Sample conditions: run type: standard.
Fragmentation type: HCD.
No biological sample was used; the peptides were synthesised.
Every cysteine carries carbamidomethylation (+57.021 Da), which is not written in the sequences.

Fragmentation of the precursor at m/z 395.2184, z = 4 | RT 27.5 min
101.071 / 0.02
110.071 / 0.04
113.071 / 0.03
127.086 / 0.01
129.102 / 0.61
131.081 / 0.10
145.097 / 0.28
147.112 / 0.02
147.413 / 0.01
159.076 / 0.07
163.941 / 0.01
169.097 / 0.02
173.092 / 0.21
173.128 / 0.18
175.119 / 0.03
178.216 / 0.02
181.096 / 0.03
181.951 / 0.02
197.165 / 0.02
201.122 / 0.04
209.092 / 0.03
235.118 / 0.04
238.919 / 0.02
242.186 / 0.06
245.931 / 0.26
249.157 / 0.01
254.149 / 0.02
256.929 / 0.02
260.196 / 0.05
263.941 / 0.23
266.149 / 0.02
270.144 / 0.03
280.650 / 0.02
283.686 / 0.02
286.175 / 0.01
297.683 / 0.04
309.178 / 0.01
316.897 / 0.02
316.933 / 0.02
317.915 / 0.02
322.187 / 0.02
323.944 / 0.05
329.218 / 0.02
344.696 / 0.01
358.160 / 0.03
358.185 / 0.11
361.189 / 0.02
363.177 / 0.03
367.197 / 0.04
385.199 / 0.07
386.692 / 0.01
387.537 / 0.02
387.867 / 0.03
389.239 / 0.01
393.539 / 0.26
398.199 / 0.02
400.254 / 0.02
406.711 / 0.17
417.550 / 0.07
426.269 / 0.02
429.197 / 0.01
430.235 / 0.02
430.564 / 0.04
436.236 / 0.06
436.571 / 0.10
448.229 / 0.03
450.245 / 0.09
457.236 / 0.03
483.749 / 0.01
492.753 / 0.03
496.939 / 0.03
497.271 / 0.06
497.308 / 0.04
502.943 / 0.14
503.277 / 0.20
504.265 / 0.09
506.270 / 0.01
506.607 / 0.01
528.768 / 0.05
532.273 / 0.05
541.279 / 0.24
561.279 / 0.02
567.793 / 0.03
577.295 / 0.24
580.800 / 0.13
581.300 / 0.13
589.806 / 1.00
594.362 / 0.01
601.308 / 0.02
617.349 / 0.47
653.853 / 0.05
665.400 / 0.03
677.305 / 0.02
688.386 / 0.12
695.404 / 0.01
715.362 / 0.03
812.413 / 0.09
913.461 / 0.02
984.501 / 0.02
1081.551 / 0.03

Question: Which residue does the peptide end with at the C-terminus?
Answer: Arginine, R.

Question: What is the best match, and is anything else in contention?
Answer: {"ASLKPPATPHQGAFR": "firm, 99%"}

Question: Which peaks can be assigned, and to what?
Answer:
101.071	immonium Q
110.071	immonium H
131.081	a_2
145.097	internal AT-CO
159.076	b_2
169.097	internal PA
173.092	internal AT
173.128	internal SL-CO
175.119	y_1
201.122	internal SL
235.118	internal PH
242.186	internal LK
249.157	b_5²⁺
254.149	b_3-H2O
266.149	internal PPA
270.144	internal PAT
297.683	b_6²⁺
322.187	y_2
329.218	internal SLK
358.185	y_6²⁺
361.189	y_10³⁺
363.177	internal PHQ
367.197	internal PPAT
393.539	y_11³⁺
398.199	y_7-NH3²⁺
400.254	b_4
406.711	y_7²⁺
426.269	internal SLKP
436.236	y_12³⁺
448.229	y_8-H2O²⁺
450.245	y_4
457.236	y_8²⁺
483.749	y_9-H2O²⁺
492.753	y_9²⁺
497.308	b_5
502.943	y_14³⁺
503.277	y_14³⁺ 13C
532.273	y_10-H2O²⁺
541.279	y_10²⁺
561.279	y_5-NH3
580.800	y_11-H2O²⁺
581.300	y_11-H2O²⁺ 13C
589.806	y_11²⁺
594.362	b_6
601.308	internal PPATPH
653.853	y_12²⁺
665.400	b_7
715.362	y_6
812.413	y_7
913.461	y_8
984.501	y_9
1081.551	y_10

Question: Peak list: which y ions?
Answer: y1, y2, y4, y6, y7, y8, y9, y10, y11, y12 and y14.

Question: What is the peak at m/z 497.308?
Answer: The signal at m/z 497.308 corresponds to b_5, namely the first 5 residues (ASLKP), charge 1+.

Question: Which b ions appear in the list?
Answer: b2, b4, b5, b6 and b7.

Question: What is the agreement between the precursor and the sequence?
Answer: Theory gives m/z 395.2191; the error is then -1.8 ppm.